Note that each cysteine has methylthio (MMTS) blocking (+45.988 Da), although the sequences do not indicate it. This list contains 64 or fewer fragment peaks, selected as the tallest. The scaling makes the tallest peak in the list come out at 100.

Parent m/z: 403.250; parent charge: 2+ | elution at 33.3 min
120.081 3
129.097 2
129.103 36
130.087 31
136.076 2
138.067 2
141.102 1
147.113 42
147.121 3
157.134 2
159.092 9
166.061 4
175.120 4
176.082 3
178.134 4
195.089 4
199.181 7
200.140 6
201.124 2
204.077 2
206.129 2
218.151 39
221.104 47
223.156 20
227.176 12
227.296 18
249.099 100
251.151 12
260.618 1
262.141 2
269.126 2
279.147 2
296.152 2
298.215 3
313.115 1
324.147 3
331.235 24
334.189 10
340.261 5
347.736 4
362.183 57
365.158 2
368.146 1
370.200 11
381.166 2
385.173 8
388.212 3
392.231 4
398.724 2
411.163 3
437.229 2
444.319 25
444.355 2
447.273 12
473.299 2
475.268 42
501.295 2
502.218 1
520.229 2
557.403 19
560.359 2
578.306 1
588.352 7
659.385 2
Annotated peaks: {"147.113": "y(1)", "218.151": "y(2)", "331.235": "y(3)", "444.319": "y(4)", "557.403": "y(5)", "347.736": "y(6)++", "249.099": "b(2)", "362.183": "b(3)", "475.268": "b(4)", "588.352": "b(5)", "659.385": "b(6)", "129.103": "y(1)-H2O", "130.087": "y(1)-NH3", "200.140": "y(2)-H2O", "201.124": "y(2)-NH3", "221.104": "a(2)", "334.189": "a(3)", "447.273": "a(4)", "560.359": "a(5)", "199.181": "internal IL-CO", "223.156": "internal HI-CO", "227.176": "internal IL", "251.151": "internal HI", "298.215": "internal LLA", "340.261": "internal ILL"}
Top candidate: (-18.01)-EHILLAK
Confidence: very likely
Modifications: cyclisation to pyroglutamate on the N-terminus
Chemical formula: C38H64N10O9
Backbone bonds with an ion: 6 of 6
Measured neutral mass: 804.485 Da

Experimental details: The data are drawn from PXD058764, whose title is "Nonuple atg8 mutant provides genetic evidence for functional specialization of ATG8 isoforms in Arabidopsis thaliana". The sample comes from Arabidopsis thaliana. Conditions of this sample: strain: Col-0; material: seedlings, 7-day-old; extract: streptavidin pull-down of biotinylated proteins, on-bead trypsin digest. The digestion used trypsin. Tandem mass spectra were obtained on Orbitrap Exploris 480 by means of HCD fragmentation.